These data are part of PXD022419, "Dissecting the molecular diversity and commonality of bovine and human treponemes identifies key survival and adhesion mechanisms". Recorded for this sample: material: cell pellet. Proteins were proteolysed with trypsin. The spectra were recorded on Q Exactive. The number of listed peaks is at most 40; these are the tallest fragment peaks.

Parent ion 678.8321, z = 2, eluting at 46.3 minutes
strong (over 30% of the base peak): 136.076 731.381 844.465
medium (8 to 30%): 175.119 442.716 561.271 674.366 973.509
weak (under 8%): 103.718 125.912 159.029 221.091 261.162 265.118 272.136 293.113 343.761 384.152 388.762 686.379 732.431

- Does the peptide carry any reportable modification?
  No, there is none to report.

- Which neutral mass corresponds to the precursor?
  Taking the proton mass 1.00728 off the m/z and then multiplying by 2 gives 1355.650 Da.

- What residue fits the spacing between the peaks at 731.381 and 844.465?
  Delta = 113.084; match: leucine or isoleucine (L/I) (residue mass 113.084).

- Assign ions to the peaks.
  136.076 is imm(Y), 175.119 is y1, 221.091 is b2, 265.118 is int. YE-CO, 272.136 is y2-NH3, 293.113 is int. YE, 384.152 is b3, 561.271 is y5, 674.366 is y6, 731.381 is y7, 844.465 is y8, 973.509 is y9

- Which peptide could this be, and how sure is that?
  YGYELGLTGNNR (0.99)

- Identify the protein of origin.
  ABC transporter permease (HMPREF9195_01005, A0AA87TGU6, Treponema medium), residues 219 to 230.

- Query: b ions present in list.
  b2 and b3.